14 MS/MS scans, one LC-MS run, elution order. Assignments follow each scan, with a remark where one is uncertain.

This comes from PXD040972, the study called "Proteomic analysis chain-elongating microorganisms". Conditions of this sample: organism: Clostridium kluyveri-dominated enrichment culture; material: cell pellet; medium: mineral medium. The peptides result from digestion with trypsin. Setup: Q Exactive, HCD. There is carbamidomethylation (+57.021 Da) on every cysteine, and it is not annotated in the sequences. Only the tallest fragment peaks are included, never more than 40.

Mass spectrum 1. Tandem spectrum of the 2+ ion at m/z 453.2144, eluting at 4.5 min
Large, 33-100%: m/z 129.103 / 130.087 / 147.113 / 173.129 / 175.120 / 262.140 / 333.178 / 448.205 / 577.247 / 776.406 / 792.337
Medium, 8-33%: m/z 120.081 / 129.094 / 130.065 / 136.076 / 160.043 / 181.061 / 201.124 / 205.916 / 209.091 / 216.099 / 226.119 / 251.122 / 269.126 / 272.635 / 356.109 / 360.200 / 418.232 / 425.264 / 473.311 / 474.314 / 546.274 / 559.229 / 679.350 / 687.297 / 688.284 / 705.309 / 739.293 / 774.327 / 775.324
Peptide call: ISQEDADK
Match probability: 99%
Calculated monoisotopic mass: 904.4138 Da
Precursor error: +0.5 ppm
Explained intensity: 66%
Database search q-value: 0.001
Measured neutral mass: 904.414 Da
Identified fragments: 129.103 y1-H2O; 130.087 y1-NH3; 147.113 y1; 173.129 a2; 201.124 b2; 216.099 int(SQ); 262.140 y2; 333.178 y3; 448.205 y4; 577.247 y5; 687.297 y6-H2O; 688.284 y6-NH3; 705.309 y6; 774.327 y7-H2O; 775.324 y7-H2O iso1; 792.337 y7

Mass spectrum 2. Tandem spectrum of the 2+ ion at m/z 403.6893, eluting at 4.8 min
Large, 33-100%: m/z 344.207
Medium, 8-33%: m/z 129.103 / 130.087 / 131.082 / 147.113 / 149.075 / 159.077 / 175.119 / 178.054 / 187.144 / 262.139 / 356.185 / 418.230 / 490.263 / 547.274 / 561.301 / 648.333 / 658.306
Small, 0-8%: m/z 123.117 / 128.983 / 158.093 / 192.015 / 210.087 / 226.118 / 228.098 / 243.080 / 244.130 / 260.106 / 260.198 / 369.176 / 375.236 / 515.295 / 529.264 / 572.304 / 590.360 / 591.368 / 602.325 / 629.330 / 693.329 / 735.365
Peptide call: MQEGVDK
Match probability: 98%
Calculated monoisotopic mass: 805.3640 Da
Precursor error: +0.1 ppm
Explained intensity: 30%
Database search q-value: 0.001
Measured neutral mass: 805.364 Da
Identified fragments: 129.103 y1-H2O; 130.087 y1-NH3; 147.113 y1; 243.080 b2-NH3; 244.130 y2-H2O; 260.106 b2; 262.139 y2; 418.230 y4; 529.264 y5-H2O; 547.274 y5; 658.306 y6-NH3

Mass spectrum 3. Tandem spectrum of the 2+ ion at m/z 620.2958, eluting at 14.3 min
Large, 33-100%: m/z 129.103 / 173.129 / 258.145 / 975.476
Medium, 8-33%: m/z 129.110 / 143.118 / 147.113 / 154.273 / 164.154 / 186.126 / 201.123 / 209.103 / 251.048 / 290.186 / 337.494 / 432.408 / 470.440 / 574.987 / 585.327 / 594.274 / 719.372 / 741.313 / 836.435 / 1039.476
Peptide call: TVGLQM[+15.9949]GSSSEK
Match probability: 90%
Calculated monoisotopic mass: 1238.5813 Da
Precursor error: -3.4 ppm
Explained intensity: 63%
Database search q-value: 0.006
Measured neutral mass: 1238.577 Da
Identified fragments: 129.103 y1-H2O; 147.113 y1; 173.129 a2; 201.123 b2; 258.145 b3; 594.274 y6; 741.313 y7; 975.476 y10-CH4SO; 1039.476 y10

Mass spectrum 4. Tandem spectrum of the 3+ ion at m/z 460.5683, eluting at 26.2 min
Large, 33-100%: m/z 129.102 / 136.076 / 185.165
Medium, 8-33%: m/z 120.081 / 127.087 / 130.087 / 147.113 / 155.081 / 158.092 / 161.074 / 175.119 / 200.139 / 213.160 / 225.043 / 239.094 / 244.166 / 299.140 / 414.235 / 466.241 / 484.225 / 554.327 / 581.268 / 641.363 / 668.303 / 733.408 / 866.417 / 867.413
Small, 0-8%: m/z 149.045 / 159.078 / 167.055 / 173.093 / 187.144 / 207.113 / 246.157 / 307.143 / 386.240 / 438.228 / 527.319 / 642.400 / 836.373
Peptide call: KGEVINASDGYAR
Match probability: 99%
Calculated monoisotopic mass: 1378.6841 Da
Precursor error: -0.7 ppm
Explained intensity: 30%
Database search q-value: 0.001
Measured neutral mass: 1378.683 Da
Identified fragments: 136.076 imm(Y); 158.092 y1-NH3; 175.119 y1; 246.157 y2; 386.240 a4; 414.235 b4; 466.241 y4; 527.319 b5; 581.268 y5; 641.363 b6; 668.303 y6

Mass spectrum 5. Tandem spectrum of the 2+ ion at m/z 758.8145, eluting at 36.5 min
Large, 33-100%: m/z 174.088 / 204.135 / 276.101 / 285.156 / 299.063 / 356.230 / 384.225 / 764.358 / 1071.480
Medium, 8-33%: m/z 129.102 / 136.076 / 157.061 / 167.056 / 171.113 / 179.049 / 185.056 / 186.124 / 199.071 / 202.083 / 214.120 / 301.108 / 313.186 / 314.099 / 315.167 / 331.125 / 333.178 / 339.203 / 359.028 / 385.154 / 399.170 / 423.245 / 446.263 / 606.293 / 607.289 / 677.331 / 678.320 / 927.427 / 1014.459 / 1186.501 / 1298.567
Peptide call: NSEDGSYSACIEGK
Match probability: 99%
Calculated monoisotopic mass: 1515.6148 Da
Precursor error: -0.2 ppm
Explained intensity: 47%
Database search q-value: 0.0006
Measured neutral mass: 1515.614 Da
Identified fragments: 129.102 y1-H2O; 136.076 imm(Y); 174.088 a2; 185.056 b2-NH3; 186.124 y2-H2O; 202.083 b2; 204.135 y2; 314.099 b3-NH3; 315.167 y3-H2O; 331.125 b3; 333.178 y3; 446.263 y4; 606.293 y5; 677.331 y6; 764.358 y7; 927.427 y8; 1014.459 y9; 1071.480 y10; 1186.501 y11

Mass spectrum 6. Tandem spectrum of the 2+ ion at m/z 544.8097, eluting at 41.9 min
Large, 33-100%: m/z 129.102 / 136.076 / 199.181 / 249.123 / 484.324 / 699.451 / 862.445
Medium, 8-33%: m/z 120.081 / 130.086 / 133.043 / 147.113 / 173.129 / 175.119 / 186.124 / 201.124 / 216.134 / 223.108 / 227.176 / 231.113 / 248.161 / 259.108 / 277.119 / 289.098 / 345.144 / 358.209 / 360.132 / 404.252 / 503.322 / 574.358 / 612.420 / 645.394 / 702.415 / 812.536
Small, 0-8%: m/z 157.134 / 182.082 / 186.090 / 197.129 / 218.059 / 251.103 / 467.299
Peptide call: LLCGAAVGVTK
Match probability: 99%
Calculated monoisotopic mass: 1087.6060 Da
Precursor error: -1.0 ppm
Explained intensity: 40%
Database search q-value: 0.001
Measured neutral mass: 1087.605 Da
Identified fragments: 129.102 y1-H2O; 130.086 y1-NH3; 133.043 imm(C(cam)); 147.113 y1; 199.181 a2; 227.176 b2; 248.161 y2; 289.098 int(CGA); 360.132 int(CGAA); 404.252 y4; 503.322 y5; 574.358 y6; 645.394 y7; 702.415 y8; 862.445 y9

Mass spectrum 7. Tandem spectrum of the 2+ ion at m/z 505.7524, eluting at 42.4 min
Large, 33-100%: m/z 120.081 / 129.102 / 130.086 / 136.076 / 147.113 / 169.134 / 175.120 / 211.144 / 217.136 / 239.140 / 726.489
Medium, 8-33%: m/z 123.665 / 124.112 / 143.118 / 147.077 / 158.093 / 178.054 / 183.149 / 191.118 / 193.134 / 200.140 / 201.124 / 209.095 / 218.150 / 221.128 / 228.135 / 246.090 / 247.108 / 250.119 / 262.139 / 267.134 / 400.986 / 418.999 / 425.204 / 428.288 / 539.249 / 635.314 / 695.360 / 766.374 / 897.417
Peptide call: IMNINYDK
Match probability: 99%
Calculated monoisotopic mass: 1009.4903 Da
Precursor error: -0.0 ppm
Explained intensity: 34%
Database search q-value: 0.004
Measured neutral mass: 1009.490 Da
Identified fragments: 129.102 y1-H2O; 130.086 y1-NH3; 136.076 imm(Y); 147.113 y1; 217.136 a2; 262.139 y2; 425.204 y3; 539.249 y4; 766.374 y6; 897.417 y7

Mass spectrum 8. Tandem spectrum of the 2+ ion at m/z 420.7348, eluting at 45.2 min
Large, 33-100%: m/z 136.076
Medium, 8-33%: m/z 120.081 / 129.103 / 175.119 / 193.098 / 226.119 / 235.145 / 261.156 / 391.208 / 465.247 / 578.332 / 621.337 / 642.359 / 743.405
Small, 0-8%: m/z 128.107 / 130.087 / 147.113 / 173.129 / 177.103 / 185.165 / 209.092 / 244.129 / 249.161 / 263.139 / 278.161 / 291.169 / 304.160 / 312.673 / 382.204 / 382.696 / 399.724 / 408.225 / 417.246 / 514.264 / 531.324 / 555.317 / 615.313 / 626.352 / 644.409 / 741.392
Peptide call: VYIGFNK
Match probability: 99%
Calculated monoisotopic mass: 839.4541 Da
Precursor error: +1.1 ppm
Explained intensity: 52%
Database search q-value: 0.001
Measured neutral mass: 839.455 Da
Identified fragments: 120.081 imm(F); 129.103 y1-H2O; 130.087 y1-NH3; 136.076 imm(Y); 147.113 y1; 235.145 a2; 244.129 y2-NH3; 261.156 y2; 263.139 b2; 408.225 y3; 465.247 y4; 578.332 y5; 741.392 y6

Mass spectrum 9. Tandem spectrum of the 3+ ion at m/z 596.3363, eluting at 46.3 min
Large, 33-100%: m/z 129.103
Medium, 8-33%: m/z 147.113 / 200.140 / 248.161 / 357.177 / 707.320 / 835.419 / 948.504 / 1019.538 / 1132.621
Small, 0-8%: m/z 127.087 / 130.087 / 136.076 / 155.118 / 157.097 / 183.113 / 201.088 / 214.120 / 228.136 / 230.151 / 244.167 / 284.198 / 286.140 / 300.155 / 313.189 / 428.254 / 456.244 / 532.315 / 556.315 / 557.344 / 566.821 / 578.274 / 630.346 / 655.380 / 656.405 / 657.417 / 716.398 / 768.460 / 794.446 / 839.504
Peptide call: AKGVEAVLAIKENSETK
Match probability: 99%
Calculated monoisotopic mass: 1785.9836 Da
Precursor error: +1.9 ppm
Explained intensity: 80%
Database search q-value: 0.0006
Measured neutral mass: 1785.987 Da
Identified fragments: 129.103 y1-H2O; 130.087 y1-NH3; 147.113 y1; 183.113 b2-NH3; 200.140 b2; 230.151 y2-H2O; 248.161 y2; 284.198 int(AVL); 286.140 int(GVE); 300.155 int(VEA); 357.177 int(GVEA); 556.315 b6; 566.821 y10 2+; 578.274 y5; 655.380 b7; 707.320 y6; 716.398 y13 2+; 768.460 b8; 794.446 y15 2+; 835.419 y7; 839.504 b9; 948.504 y8; 1019.538 y9; 1132.621 y10

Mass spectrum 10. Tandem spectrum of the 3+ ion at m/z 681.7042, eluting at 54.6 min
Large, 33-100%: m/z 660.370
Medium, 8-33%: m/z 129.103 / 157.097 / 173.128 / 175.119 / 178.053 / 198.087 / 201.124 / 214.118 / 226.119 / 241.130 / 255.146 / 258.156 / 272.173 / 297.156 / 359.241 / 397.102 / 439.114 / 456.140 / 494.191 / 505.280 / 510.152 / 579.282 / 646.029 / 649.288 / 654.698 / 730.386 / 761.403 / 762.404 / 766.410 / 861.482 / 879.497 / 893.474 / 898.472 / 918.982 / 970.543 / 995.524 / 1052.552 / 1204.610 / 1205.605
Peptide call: TRPQM[+15.9949]STVRPGVFNALPR
Match probability: 60%
Measured neutral mass: 2042.091 Da
Identified fragments: 175.119 y1; 241.130 b2-NH3; 255.146 y2-NH3; 258.156 b2; 272.173 y2; 660.370 prec-CH4SO 3+; 861.482 y16-CH4SO 2+; 893.474 y16 2+; 970.543 y9

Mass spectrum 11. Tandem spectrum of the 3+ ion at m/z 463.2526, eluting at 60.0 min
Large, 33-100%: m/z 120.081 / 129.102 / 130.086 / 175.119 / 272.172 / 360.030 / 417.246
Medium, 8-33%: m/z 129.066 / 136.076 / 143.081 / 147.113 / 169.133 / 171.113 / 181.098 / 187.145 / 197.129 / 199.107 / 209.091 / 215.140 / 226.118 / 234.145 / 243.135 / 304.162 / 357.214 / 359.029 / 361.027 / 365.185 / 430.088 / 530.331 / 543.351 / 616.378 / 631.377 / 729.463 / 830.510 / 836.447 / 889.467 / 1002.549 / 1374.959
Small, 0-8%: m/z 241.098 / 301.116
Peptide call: AADKLEETILER
Match probability: 99%
Calculated monoisotopic mass: 1386.7355 Da
Precursor error: +0.4 ppm
Explained intensity: 27%
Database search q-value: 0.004
Measured neutral mass: 1386.736 Da
Identified fragments: 143.081 b2; 175.119 y1; 304.162 y2; 357.214 int(DKL); 417.246 y3; 530.331 y4; 631.377 y5; 889.467 y7; 1002.549 y8

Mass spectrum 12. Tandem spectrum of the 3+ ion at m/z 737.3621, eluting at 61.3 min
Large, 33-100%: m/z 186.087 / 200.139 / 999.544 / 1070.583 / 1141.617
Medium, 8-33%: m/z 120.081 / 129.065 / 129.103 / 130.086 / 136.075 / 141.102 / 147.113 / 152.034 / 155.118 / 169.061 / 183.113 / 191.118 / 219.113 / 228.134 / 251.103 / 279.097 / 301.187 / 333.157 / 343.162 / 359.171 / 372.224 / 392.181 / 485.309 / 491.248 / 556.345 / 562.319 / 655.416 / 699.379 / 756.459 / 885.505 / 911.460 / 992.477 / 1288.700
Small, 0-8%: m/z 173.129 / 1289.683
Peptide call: NIDYIVVDHTEPDHSGSIAK
Match probability: 90%
Calculated monoisotopic mass: 2209.0651 Da
Precursor error: -0.3 ppm
Explained intensity: 32%
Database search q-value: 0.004
Measured neutral mass: 2209.064 Da
Identified fragments: 129.103 y1-H2O; 130.086 y1-NH3; 136.075 imm(Y); 147.113 y1; 200.139 a2; 228.134 b2; 343.162 b3; 392.181 int(IDY); 491.248 int(DYIV); 562.319 y6; 699.379 y7; 911.460 y9

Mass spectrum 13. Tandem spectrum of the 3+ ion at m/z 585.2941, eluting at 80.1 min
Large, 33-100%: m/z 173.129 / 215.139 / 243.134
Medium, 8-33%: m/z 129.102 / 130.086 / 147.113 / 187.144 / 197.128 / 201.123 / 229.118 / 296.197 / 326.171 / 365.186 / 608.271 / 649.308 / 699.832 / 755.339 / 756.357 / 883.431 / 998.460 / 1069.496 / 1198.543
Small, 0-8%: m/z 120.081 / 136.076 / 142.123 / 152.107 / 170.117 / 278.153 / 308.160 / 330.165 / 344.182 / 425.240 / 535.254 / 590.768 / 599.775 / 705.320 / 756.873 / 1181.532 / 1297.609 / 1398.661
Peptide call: LEITVEADKFNESMK
Match probability: 99%
Calculated monoisotopic mass: 1752.8604 Da
Precursor error: +0.0 ppm
Explained intensity: 83%
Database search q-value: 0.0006
Measured neutral mass: 1752.860 Da
Identified fragments: 120.081 imm(F); 129.102 y1-H2O; 130.086 y1-NH3; 147.113 y1; 173.129 int(TV-CO); 201.123 int(TV); 215.139 a2; 229.118 int(VE); 243.134 b2; 278.153 y2; 326.171 int(EIT-H2O); 330.165 int(TVE); 344.182 int(EIT); 365.186 y3; 535.254 y9 2+; 590.768 y10-H2O 2+; 599.775 y10 2+; 608.271 y5; 649.308 y11 2+; 699.832 y12 2+; 755.339 y6; 883.431 y7; 998.460 y8; 1069.496 y9; 1198.543 y10; 1297.609 y11; 1398.661 y12

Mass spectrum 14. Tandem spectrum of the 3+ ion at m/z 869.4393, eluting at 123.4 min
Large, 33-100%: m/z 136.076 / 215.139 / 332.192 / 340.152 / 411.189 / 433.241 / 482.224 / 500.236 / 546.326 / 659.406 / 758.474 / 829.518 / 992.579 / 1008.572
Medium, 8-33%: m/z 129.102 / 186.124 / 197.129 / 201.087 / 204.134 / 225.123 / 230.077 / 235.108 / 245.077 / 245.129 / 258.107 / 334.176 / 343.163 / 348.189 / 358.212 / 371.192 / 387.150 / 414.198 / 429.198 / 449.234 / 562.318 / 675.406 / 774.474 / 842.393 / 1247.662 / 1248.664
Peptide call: EIDAAINDIAEDDNVYAVIITGSGK
Match probability: 90%
Calculated monoisotopic mass: 2605.2759 Da
Precursor error: +7.7 ppm
Explained intensity: 59%
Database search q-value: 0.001
Measured neutral mass: 2605.296 Da
Identified fragments: 129.102 y1-H2O; 136.076 imm(Y); 186.124 y2-H2O; 201.087 int(AE); 204.134 y2; 215.139 a2; 225.123 y5 2+; 230.077 int(ND); 235.108 int(YA); 245.077 int(ED); 258.107 int(DAA); 334.176 int(VYA); 340.152 b3-H2O; 343.163 int(IND); 348.189 y4; 371.192 int(IDAA); 411.189 b4-H2O; 414.198 int(AIND); 429.198 b4; 449.234 y5; 482.224 b5-H2O; 500.236 b5; 562.318 y6; 675.406 y7; 774.474 y8; 842.393 b8; 1008.572 y10